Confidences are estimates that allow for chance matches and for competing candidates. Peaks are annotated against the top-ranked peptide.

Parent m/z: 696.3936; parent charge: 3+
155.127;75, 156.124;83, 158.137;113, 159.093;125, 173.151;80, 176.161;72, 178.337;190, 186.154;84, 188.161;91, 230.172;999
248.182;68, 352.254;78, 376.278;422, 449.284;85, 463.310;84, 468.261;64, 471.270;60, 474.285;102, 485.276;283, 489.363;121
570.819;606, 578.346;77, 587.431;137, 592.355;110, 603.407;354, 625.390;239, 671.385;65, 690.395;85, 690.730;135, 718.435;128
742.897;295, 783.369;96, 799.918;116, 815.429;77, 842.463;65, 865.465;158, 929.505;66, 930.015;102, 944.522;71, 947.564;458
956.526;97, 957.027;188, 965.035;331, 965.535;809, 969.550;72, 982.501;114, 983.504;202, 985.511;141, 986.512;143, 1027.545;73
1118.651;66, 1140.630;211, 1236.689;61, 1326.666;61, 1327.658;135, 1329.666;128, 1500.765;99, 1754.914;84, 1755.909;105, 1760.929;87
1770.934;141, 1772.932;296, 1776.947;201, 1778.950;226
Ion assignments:
m/z 159.093: immonium W
m/z 230.172: intact tag
m/z 376.278: y1
m/z 474.285: b5++
m/z 489.363: y2
m/z 570.819: y7++
m/z 587.431: b1
m/z 603.407: y3
m/z 690.395: prec-H2O+++
m/z 690.730: prec-NH3+++
m/z 742.897: b9++
m/z 799.918: b10++
m/z 947.564: b5
m/z 1027.545: y6
m/z 1140.630: y7
m/z 1500.765: y11
Candidates, best first: {"[+229.1629]-K[+229.1629]SASDLTWDNLK[+229.1629] plus a sodium ion in place of a proton (+21.982 Da), site not determined": "highly likely"}
Source protein: Serotransferrin (TF, P02787)
Protein positions: 453-464
Species: Homo sapiens

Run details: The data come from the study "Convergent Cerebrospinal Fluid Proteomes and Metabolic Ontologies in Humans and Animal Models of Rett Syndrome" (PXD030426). Species in the dataset: Homo sapiens and Rattus norvegicus. The study compares proteomes of wild type and Mecp2 knockout rat cortex, hippocampus and cerebrospinal fluid at postnatal day 25, cerebrospinal fluid of Rett syndrome patients before and after recombinant IGF-1 treatment, and LUHMES neurons carrying Mecp2 knockout or disease-associated point mutations. Tissue and cell samples were TMT-labelled; cerebrospinal fluid was measured label-free. Only two TMT pooled runs are deposited here. The enzyme used for digestion was trypsin. For these measurements the instrument was Orbitrap Fusion Lumos and fragmentation was done by HCD.